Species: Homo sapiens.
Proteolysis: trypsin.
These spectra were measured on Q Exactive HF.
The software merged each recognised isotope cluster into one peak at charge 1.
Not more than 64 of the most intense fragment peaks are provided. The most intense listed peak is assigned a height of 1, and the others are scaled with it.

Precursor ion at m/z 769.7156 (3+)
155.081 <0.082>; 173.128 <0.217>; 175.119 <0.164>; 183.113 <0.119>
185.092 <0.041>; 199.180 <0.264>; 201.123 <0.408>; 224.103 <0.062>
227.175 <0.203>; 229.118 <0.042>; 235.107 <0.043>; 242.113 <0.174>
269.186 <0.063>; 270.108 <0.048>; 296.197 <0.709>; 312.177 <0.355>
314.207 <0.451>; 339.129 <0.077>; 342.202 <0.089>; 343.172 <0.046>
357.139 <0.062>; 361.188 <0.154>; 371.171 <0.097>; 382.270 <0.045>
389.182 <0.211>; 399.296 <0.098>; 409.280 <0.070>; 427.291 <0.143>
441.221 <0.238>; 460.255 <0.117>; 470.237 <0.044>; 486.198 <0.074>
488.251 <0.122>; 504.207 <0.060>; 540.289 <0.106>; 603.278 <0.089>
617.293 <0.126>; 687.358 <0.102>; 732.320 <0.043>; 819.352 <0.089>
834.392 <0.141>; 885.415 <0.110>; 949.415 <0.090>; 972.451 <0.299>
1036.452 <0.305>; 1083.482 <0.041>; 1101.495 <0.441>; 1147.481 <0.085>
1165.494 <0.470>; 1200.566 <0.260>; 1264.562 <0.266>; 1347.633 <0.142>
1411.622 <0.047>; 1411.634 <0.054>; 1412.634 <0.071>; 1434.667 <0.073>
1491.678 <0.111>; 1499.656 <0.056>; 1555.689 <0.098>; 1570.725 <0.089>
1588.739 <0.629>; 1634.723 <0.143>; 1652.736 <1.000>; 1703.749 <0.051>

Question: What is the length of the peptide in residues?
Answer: 20 residues in total.

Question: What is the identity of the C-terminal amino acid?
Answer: R, arginine.

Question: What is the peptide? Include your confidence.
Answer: ISLLLDPGSFVESDM(ox)FVEHR [confident]

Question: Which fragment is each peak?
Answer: [(155.08, "internal PG"), (173.13, "a(2)"), (175.12, "y(1)"), (183.11, "b(2)-H2O"), (199.18, "internal LL-CO"), (201.12, "b(2)"), (224.10, "internal PGS-H2O"), (227.18, "internal LL"), (229.12, "internal LD"), (235.11, "internal SF"), (242.11, "internal PGS"), (270.11, "internal DPG"), (296.20, "b(3)-H2O"), (312.18, "y(2)"), (314.21, "b(3)"), (342.20, "internal LLD"), (357.14, "internal DPGS"), (389.18, "internal PGSF"), (399.30, "a(4)"), (409.28, "b(4)-H2O"), (427.29, "b(4)"), (441.22, "y(3)"), (488.25, "internal PGSFV"), (540.29, "y(4)"), (617.29, "internal PGSFVE"), (687.36, "y(5)"), (834.39, "y(6)"), (885.42, "y(7)-CH4SO"), (949.42, "y(7)"), (972.45, "y(8)-CH4SO"), (1036.45, "y(8)"), (1101.50, "y(9)-CH4SO"), (1147.48, "y(9)-H2O"), (1165.49, "y(9)"), (1200.57, "y(10)-CH4SO"), (1264.56, "y(10)"), (1347.63, "y(11)-CH4SO"), (1411.63, "y(11)"), (1412.63, "y(11) iso1"), (1434.67, "y(12)-CH4SO"), (1491.68, "y(13)-CH4SO"), (1555.69, "y(13)"), (1588.74, "y(14)-CH4SO"), (1634.72, "y(14)-H2O"), (1652.74, "y(14)")]